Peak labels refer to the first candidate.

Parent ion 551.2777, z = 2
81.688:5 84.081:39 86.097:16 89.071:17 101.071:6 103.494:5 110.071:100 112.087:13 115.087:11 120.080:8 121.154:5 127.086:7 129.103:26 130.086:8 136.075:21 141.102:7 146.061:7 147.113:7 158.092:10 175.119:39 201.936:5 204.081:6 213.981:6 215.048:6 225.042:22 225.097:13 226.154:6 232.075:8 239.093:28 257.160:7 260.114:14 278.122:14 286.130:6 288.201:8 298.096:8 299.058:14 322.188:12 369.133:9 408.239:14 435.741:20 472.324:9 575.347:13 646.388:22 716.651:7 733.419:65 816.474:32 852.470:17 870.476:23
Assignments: 175.119 = y1 +R, 575.347 = y5, 646.388 = y6 +A, 733.419 = y7 +S, 870.476 = y8 +H, 435.741 = y8^2, 232.075 = b2 +AC[Carbamidomethyl], 369.133 = b3 +H, 158.092 = y1-17, 257.160 = y2-17, 852.470 = y8-18, 204.081 = a2, 225.097 = internal HS, 298.096 = internal C[Carbamidomethyl]H, 86.097 = Imm-L/I, 110.071 = Imm-H, 112.087 = Imm-R-17
Proposed sequence: AC[Carbamidomethyl]HSASLTVR (confidence 0.99)
Chemical formula: C44H76N16O15S; Backbone bonds with an ion: 5 of 9; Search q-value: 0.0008; Species: Rattus norvegicus; Precursor neutral mass: 1100.541 Da; Order not fixed by the main ion series: A1-C2, S6-V9

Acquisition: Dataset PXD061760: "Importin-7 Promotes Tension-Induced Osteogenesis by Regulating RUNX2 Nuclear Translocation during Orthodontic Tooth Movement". Species sampled: Rattus norvegicus. Sample details: material: bone marrow mesenchymal stem cells (lysate); pull-down: anti-IPO7 antibody; extract: immunoprecipitate. Proteins were cut into peptides with trypsin. For these measurements the instrument was Q Exactive. Fragment peaks have been charge-reduced to 1+ wherever their charge could be determined.